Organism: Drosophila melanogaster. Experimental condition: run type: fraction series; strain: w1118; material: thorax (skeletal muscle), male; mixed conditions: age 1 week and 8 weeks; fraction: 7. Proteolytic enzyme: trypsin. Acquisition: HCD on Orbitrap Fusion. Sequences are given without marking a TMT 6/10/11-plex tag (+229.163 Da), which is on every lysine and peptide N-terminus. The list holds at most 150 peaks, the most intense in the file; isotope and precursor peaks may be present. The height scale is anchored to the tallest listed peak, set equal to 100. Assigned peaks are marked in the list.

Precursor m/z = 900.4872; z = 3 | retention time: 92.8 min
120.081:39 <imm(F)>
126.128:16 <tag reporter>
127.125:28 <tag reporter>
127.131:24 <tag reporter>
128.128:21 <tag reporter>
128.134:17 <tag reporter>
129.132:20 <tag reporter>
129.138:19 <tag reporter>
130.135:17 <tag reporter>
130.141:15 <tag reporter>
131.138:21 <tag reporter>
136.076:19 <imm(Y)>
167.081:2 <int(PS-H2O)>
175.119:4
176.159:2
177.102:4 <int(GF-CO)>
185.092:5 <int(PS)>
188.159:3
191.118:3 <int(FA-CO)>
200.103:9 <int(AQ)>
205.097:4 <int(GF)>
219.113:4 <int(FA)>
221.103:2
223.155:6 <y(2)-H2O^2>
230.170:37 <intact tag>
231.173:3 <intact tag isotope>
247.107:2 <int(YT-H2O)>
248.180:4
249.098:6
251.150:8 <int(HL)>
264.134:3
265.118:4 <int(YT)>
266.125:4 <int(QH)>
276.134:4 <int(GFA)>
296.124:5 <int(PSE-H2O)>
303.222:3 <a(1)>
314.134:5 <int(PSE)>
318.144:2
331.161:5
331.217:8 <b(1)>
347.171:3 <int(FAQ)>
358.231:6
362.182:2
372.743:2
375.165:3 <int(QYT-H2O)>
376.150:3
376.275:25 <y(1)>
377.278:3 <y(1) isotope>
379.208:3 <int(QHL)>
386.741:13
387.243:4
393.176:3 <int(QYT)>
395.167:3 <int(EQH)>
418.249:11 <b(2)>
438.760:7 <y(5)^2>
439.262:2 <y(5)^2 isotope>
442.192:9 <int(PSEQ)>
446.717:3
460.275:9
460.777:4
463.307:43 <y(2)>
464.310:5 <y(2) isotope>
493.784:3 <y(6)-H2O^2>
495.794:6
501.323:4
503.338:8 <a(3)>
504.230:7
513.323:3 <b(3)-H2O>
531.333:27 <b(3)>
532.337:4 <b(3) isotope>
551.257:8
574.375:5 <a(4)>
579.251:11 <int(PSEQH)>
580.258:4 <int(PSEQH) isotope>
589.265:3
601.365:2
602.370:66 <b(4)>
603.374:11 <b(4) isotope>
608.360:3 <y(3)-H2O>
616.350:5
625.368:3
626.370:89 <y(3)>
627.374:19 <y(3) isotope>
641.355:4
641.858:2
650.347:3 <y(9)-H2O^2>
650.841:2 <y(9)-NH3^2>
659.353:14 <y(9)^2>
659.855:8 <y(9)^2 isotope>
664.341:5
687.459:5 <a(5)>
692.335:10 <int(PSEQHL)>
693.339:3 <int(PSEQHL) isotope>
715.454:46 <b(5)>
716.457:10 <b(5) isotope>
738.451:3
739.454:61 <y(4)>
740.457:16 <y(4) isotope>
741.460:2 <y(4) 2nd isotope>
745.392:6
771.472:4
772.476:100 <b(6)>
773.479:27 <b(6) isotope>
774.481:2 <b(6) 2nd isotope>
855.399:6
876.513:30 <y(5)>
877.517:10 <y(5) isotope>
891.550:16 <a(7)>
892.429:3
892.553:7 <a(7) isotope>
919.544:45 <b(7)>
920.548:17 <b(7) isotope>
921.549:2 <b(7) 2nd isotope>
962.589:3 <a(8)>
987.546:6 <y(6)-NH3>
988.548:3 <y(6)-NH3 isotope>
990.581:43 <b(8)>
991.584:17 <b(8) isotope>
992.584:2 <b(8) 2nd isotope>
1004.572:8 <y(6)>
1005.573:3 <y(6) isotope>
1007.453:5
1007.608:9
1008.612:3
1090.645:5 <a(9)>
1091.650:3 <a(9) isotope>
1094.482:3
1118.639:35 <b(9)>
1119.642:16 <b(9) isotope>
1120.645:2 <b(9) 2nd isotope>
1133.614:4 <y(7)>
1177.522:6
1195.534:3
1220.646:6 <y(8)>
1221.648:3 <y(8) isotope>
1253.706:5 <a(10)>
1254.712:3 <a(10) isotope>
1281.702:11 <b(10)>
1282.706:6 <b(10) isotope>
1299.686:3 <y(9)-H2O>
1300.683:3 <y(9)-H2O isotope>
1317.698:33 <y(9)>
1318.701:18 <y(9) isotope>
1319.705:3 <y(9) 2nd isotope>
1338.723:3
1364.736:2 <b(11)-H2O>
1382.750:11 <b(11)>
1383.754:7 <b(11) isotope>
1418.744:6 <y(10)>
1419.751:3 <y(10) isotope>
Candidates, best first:
1. TSLALGFAQYTPSEQHLYSK, 0.99
Elemental formula: C118[13C]8H193N27[15N]2O36
Calculated monoisotopic mass: 2698.4372 Da
Precursor error: +0.9 ppm
Intensity explained: 89%
Bonds covered: 19 of 19
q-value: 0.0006
Precursor neutral mass: 2698.440 Da